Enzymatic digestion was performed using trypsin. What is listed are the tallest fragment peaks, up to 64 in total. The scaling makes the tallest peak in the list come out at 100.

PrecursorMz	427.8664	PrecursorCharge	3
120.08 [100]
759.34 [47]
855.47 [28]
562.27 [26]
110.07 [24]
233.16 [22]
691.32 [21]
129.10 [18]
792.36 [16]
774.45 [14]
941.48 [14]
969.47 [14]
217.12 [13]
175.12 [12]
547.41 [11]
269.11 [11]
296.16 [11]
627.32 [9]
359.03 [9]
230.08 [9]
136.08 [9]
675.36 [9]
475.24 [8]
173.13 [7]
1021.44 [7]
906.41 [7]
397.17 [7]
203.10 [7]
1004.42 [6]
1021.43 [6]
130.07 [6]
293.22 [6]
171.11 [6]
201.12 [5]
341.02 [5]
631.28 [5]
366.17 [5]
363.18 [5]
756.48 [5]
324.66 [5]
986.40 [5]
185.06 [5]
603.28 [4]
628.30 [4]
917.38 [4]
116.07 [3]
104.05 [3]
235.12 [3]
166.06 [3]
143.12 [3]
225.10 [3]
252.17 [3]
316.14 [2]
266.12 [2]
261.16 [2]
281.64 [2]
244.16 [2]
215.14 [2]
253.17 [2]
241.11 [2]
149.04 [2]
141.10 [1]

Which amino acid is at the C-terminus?
Residue: arginine (R).

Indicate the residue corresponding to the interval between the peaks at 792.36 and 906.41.
The spacing of 114.05 matches asparagine (N), whose residue mass is 114.04.

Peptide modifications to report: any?
No, there is none to report.

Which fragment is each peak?
110.07 imm(H), 120.08 imm(F), 136.08 imm(Y), 175.12 y1, 225.10 internal-SH, 230.08 internal-DN, 233.16 a2, 261.16 b2, 281.64 y4(2+), 475.24 y3, 562.27 y4, 691.32 y5, 792.36 y6, 906.41 y7, 1004.42 y8-17, 1021.43 y8

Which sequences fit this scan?
FLDNTESHYR (confidence 0.99)

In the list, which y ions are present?
y1, y3, y4, y5, y6, y7 and y8.